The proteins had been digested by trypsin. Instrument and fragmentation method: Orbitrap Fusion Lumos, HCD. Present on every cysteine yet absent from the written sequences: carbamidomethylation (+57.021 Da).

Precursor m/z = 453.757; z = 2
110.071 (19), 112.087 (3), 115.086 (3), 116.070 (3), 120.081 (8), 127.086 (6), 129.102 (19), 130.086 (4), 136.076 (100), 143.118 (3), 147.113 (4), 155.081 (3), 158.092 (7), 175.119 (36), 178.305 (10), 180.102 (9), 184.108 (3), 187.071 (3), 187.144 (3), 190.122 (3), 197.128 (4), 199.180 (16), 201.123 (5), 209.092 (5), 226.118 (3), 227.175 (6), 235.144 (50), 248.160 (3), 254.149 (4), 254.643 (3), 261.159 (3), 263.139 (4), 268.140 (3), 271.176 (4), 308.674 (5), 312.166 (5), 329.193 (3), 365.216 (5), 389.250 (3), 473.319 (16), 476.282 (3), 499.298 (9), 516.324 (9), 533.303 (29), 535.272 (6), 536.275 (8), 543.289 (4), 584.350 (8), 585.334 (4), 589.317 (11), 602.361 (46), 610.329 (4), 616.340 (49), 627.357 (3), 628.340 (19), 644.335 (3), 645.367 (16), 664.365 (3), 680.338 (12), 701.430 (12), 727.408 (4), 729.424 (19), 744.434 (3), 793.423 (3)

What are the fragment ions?
175.119	y1 +R
389.250	y3 +TI
476.282	y4 +S
533.303	y5 +G
680.338	y6 +M[Oxidation]
793.423	y7 +L
227.175	b2 +IL
158.092	y1-NH3
271.176	y2-NH3
616.340	y6-CH4SO
729.424	y7-CH4SO
199.180	a2
112.087	R-NH3 immonium

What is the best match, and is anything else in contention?
ILM[Oxidation]GSTIR (99%)